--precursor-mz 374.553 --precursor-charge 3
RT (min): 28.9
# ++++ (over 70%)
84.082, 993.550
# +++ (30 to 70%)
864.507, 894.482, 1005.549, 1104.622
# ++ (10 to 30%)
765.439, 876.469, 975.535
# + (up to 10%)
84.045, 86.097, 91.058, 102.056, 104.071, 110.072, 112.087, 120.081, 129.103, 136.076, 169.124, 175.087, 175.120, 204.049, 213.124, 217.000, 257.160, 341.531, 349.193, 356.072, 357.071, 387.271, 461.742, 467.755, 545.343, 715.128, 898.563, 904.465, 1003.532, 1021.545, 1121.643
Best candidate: KEYRGTLRV
ID confidence: 99%
Modifications: none
Bond coverage: 4 of 8
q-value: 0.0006
Source protein: Telomerase-binding protein EST1A (SMG6, Q86US8)
Position in protein: 344-352
Taxon: Homo sapiens
Order taken from the database: Y3-R4, G5-T6, L7-V9
Peak assignments: 993.550 y8; 84.082 immonium K-NH3; 864.507 y7; 975.535 y8-H2O; 1121.643 parent; 86.097 immonium L/I; 136.076 immonium Y; 545.343 y5; 84.045 immonium E-H2O; 112.087 immonium R-NH3; 102.056 immonium E; 387.271 y3; 257.160 y2-NH3

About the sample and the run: The material is from Homo sapiens. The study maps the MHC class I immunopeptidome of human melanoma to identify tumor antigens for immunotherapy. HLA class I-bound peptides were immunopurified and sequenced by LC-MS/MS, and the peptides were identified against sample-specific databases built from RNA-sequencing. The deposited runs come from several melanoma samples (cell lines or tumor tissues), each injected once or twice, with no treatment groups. Sample details: extract: MHC class I immunoprecipitated peptides. Was there a digestion step? No, the peptides were measured without protease treatment. The peptides were measured on orbitrap.